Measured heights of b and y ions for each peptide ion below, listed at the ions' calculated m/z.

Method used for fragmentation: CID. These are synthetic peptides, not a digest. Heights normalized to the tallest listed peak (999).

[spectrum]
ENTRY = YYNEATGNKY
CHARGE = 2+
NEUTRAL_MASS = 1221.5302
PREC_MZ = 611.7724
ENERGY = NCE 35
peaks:
<182.081, 90> y1
<291.648, 20> y5 2+
<310.176, 120> y2
<327.134, 190> b2
<391.688, 20> y7 2+
<424.219, 110> y3
<441.177, 80> b3
<448.709, 50> y8 2+
<481.241, 300> y4
<521.235, 619> b9 2+
<530.241, 110> y9 2+
<570.219, 250> b4
<582.288, 350> y5
<641.257, 170> b5
<653.325, 370> y6
<742.304, 190> b6
<782.368, 290> y7
<799.326, 50> b7
<896.411, 999> y8
<913.369, 130> b8
<1041.464, 410> b9
<1059.474, 80> y9

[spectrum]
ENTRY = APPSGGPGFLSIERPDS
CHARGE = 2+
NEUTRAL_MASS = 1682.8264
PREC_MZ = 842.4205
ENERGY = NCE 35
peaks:
<353.182, 20> b4
<410.203, 30> b5
<467.225, 70> b6
<474.231, 240> y4
<564.278, 20> b7
<603.273, 250> y5
<609.312, 30> y11 2+
<621.299, 30> b8
<637.822, 10> y12 2+
<666.333, 30> y13 2+
<683.859, 20> b14 2+
<709.849, 10> y14 2+
<716.357, 60> y6
<758.376, 629> y15 2+
<768.367, 180> b9
<789.899, 40> b16 2+
<803.389, 310> y7
<806.902, 999> y16 2+
<881.452, 130> b10
<916.473, 160> y8
<968.484, 40> b11
<1063.542, 100> y9
<1081.568, 150> b12
<1120.563, 20> y10
<1210.610, 230> b13
<1217.616, 200> y11
<1274.638, 70> y12
<1331.659, 80> y13
<1418.691, 40> y14
<1515.744, 310> y15

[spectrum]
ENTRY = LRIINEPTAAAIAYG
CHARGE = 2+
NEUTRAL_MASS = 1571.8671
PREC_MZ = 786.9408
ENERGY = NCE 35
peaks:
<239.103, 20> y2
<270.192, 20> b2
<310.140, 40> y3
<383.277, 50> b3
<423.224, 20> y4
<494.261, 20> y5
<496.361, 40> b4
<540.314, 30> b10 2+
<565.298, 20> y6
<575.833, 270> b11 2+
<610.404, 50> b5
<632.375, 350> b12 2+
<636.335, 100> y7
<667.893, 719> b13 2+
<730.399, 20> y14 2+
<737.383, 10> y8
<739.446, 120> b6
<749.425, 999> b14 2+
<834.436, 60> y9
<937.547, 30> b8
<963.478, 20> y10
<1008.584, 60> b9
<1077.521, 20> y11
<1079.621, 100> b10
<1150.658, 160> b11
<1190.605, 160> y12
<1263.742, 200> b12
<1334.779, 110> b13

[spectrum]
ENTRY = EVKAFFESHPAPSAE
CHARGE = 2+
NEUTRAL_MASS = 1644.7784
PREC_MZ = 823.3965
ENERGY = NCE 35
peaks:
<306.130, 30> y3
<354.669, 20> y7 2+
<357.213, 50> b3
<403.182, 999> y4
<426.219, 10> b7 2+
<428.250, 130> b4
<474.219, 100> y5
<571.272, 769> y6
<575.319, 150> b5
<586.790, 20> b10 2+
<609.775, 20> y11 2+
<622.309, 70> b11 2+
<645.293, 40> y12 2+
<670.835, 60> b12 2+
<708.331, 150> y7
<709.341, 869> y13 2+
<714.351, 170> b13 2+
<722.387, 100> b6
<749.870, 460> b14 2+
<758.875, 739> y14 2+
<795.363, 569> y8
<851.430, 100> b7
<924.406, 360> y9
<938.462, 70> b8
<1071.474, 609> y10
<1075.521, 539> b9
<1172.573, 40> b10
<1218.543, 589> y11
<1243.611, 659> b11
<1289.580, 539> y12
<1417.675, 30> y13

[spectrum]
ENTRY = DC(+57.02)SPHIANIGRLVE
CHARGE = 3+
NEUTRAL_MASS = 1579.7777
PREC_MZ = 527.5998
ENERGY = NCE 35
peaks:
<247.129, 35> y2
<258.661, 93> y4 2+
<276.065, 290> b2
<299.108, 35> b5 2+
<343.713, 93> y6 2+
<355.650, 70> b6 2+
<360.213, 12> y3
<363.097, 46> b3
<391.169, 128> b7 2+
<400.735, 35> y7 2+
<436.253, 35> y8 2+
<448.190, 139> b8 2+
<460.150, 12> b4
<492.795, 46> y9 2+
<504.732, 232> b9 2+
<516.314, 279> y4
<561.325, 360> y10 2+
<573.336, 743> y5
<597.209, 81> b5
<609.851, 546> y11 2+
<611.293, 81> b11 2+
<653.367, 999> y12 2+
<667.835, 314> b12 2+
<686.420, 116> y6
<710.293, 35> b6
<717.370, 453> b13 2+
<733.383, 35> y13 2+
<781.330, 46> b7
<800.462, 139> y7
<871.500, 70> y8
<895.373, 139> b8
<984.584, 23> y9

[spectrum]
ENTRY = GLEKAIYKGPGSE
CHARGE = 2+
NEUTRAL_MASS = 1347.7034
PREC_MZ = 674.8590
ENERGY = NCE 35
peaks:
<292.114, 30> y3
<300.155, 40> b3
<388.221, 10> b7 2+
<389.167, 120> y4
<425.719, 20> y8 2+
<428.250, 140> b4
<446.188, 400> y5
<480.779, 190> b9 2+
<499.287, 450> b5
<525.285, 320> y10 2+
<529.306, 20> b10 2+
<557.816, 30> b11 2+
<574.283, 320> y6
<589.806, 160> y11 2+
<601.332, 140> b12 2+
<612.372, 500> b6
<646.348, 100> y12 2+
<737.346, 879> y7
<775.435, 280> b7
<850.430, 779> y8
<903.530, 220> b8
<921.468, 999> y9
<960.551, 150> b9
<1049.563, 100> y10
<1114.625, 20> b11
<1178.605, 30> y11
<1201.658, 10> b12

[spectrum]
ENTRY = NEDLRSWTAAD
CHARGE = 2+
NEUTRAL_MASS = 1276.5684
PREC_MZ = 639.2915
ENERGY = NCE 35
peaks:
<205.082, 50> y2
<244.093, 40> b2
<276.119, 50> y3
<359.120, 80> b3
<377.167, 90> y4
<451.212, 10> b7 2+
<472.204, 40> b4
<501.736, 40> b8 2+
<517.749, 40> y9 2+
<537.254, 320> b9 2+
<563.246, 290> y5
<572.773, 999> b10 2+
<582.270, 20> y10 2+
<628.305, 90> b5
<650.278, 20> y6
<715.337, 40> b6
<806.379, 100> y7
<901.416, 250> b7
<919.463, 40> y8
<1002.464, 210> b8
<1034.490, 150> y9
<1073.501, 240> b9

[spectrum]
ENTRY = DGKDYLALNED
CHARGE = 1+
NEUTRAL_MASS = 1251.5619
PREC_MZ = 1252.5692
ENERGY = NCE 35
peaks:
<377.130, 10> y3
<416.178, 30> b4
<490.214, 20> y4
<561.251, 50> y5
<579.241, 90> b5
<674.336, 150> y6
<692.325, 480> b6
<763.362, 480> b7
<837.399, 60> y7
<876.446, 999> b8
<990.489, 260> b9
<1080.521, 110> y9
<1119.532, 689> b10
<1137.542, 549> y10

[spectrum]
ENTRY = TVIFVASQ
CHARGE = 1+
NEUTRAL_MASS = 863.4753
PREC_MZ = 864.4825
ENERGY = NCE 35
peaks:
<305.146, 33> y3
<314.207, 49> b3
<404.214, 147> y4
<461.276, 213> b4
<551.282, 410> y5
<560.344, 835> b5
<631.381, 999> b6
<664.366, 377> y6
<718.413, 852> b7